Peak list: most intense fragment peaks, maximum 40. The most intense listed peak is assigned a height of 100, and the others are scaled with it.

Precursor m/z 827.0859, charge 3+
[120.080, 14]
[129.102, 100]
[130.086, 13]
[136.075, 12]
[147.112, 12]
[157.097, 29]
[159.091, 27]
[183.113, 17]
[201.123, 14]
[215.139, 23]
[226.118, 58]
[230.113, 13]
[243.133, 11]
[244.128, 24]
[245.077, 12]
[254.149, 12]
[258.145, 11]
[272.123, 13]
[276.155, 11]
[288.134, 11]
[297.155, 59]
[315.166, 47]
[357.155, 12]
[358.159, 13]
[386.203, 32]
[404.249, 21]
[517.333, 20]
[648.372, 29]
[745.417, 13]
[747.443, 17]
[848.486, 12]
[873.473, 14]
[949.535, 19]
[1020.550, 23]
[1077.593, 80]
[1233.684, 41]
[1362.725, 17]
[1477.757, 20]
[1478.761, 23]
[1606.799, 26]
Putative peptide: [Carbamyl]-LSAASTWLEDEGVGATTVMLKEK
Est. probability: 99%
Also possible: nothing close
Modifications: carbamylation on the N-terminus; Molecular formula: C107H175N27O38S; Error: +1.9 ppm; Matched intensity: 88%; Cleavages seen: 17 of 22; Species: Homo sapiens; Order not shown by the fragments: S5-L8, G12-V13, G14-A15
Peaks accounted for:
m/z 129.102: a1
m/z 1077.593: y10
m/z 297.155: b3-H2O
m/z 226.118: b2-H2O
m/z 315.166: b3
m/z 1233.684: y12
m/z 386.203: b4
m/z 648.372: y5
m/z 157.097: b1
m/z 159.091: imm(W)
m/z 1606.799: y15
m/z 244.128: b2
m/z 1478.761: y14 13C
m/z 215.139: internal LE-CO
m/z 404.249: y3
m/z 1477.757: y14
m/z 517.333: y4
m/z 949.535: y8
m/z 1362.725: y13
m/z 183.113: internal TV-H2O
m/z 747.443: y6
m/z 201.123: internal TV
m/z 130.086: y1-NH3
m/z 358.159: internal LED
m/z 230.113: internal SAA
m/z 848.486: y7
m/z 245.077: internal ED
m/z 147.112: y1
m/z 288.134: internal TW
m/z 243.133: internal LE
m/z 276.155: y2
m/z 258.145: y2-H2O

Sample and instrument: The sample under study is from Homo sapiens. Sample details: clinical group: histologically normal; time: fetal; material: testis; extract: basic reversed-phase peptide fractionation; method: basic reversed-phase fractionation, LTQ Orbitrap Elite; fraction: 10. Digest: trypsin. MS2 fragmentation method: HCD.